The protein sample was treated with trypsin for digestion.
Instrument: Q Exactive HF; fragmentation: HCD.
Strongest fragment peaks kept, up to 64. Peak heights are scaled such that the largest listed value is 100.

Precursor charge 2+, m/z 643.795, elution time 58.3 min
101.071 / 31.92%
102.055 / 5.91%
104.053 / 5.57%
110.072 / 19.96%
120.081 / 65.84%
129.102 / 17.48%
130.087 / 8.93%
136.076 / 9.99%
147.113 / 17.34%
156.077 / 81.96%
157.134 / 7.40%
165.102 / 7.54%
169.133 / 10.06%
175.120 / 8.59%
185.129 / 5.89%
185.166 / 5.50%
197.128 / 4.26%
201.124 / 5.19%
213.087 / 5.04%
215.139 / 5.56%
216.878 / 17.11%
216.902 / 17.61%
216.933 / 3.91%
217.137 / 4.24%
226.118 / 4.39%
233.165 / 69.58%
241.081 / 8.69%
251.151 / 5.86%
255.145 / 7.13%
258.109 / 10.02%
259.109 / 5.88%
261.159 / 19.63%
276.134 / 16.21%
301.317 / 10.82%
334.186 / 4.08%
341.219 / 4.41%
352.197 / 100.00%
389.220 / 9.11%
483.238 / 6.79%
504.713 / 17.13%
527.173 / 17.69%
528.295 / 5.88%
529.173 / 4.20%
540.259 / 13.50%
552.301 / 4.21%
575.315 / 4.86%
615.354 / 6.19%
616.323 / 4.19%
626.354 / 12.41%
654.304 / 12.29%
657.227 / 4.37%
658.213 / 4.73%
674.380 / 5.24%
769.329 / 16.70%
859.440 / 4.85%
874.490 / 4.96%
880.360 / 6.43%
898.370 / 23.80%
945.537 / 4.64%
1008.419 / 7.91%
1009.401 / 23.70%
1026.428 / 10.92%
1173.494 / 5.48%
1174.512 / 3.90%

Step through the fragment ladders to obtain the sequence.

In neutral form, the 2+ precursor at m/z 643.795 has a mass of 1285.575 Da.

The y ions, taken from the C-terminus, build up from water plus a proton (19.018):
y1 156.077: +137.059 = H
y2 255.145: +99.068 = V
y3 352.197: +97.052 = P
y4 483.238: +131.041 = M
y5 540.259: +57.021 = G
y6 654.304: +114.045 = N
y7 769.329: +115.025 = D
y8 898.370: +129.041 = E
y9 1026.428: +128.058 = Q
y10 1173.494: +147.066 = F
Whole peptide (MH+) minus the last y ion: 113.09 = L/I

b series, N-terminal residue first, counted from a proton (1.007):
b2 261.159: +260.152 = a gap that could be F + L/I
b3 389.220: +128.061 = Q

Peptide: LFQEDNGMPVH | calculated mass: 1285.576 Da. Caveat: nothing in these steps tells L from I.

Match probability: 99%
Ion assignments:
156.077: y1
255.145: y2
352.197: y3
483.238: y4
540.259: y5
654.304: y6
769.329: y7
898.370: y8
1026.428: y9
1173.494: y10
261.159: b2
389.220: b3
334.186: y3-H2O
880.360: y8-H2O
1008.419: y9-H2O
1009.401: y9-NH3
504.713: y9-H2O(2+)
233.165: a2
169.133: int. PV-CO
197.128: int. PV
258.109: int. QE
276.134: int. FQ
101.071: immonium Q
102.055: immonium E
104.053: immonium M
110.072: immonium H
120.081: immonium F